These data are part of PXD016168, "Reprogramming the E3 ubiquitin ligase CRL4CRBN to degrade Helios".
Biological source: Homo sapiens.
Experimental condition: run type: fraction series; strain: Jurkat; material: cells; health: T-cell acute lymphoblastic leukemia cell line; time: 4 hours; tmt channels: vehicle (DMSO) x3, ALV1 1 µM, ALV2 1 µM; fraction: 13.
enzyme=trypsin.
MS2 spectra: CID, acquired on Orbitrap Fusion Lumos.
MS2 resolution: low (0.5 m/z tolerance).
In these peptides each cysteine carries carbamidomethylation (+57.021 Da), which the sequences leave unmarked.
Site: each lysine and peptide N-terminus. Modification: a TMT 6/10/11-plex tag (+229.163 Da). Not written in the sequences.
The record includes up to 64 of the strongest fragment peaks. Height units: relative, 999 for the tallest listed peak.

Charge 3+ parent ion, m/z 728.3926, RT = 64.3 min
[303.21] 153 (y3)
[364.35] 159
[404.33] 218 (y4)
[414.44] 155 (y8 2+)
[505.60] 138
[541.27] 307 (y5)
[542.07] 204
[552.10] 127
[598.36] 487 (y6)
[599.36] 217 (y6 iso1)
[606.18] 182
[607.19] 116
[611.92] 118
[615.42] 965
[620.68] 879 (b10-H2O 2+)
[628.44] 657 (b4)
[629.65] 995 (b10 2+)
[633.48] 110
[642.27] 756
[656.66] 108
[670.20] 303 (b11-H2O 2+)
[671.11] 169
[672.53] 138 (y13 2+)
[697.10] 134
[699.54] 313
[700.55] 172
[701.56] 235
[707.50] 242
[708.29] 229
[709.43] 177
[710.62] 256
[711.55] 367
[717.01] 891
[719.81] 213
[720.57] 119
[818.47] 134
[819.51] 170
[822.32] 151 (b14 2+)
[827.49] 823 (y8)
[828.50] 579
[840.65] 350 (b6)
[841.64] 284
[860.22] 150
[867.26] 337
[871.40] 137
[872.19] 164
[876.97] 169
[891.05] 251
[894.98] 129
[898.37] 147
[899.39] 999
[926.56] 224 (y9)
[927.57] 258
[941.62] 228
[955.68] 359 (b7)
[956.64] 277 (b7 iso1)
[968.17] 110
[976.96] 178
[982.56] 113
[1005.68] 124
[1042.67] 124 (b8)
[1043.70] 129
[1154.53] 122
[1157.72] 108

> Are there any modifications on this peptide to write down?
Modifications to report: none.

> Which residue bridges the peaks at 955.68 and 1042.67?
The interval measures 86.99 and matches serine (S), residue mass 87.03.

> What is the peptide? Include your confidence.
TSPLVLDSNTVTQGHTAGR
Confidence in the match: 99%

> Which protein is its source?
Transmembrane protein 131 (TMEM131, Q92545), residues 1260 to 1278.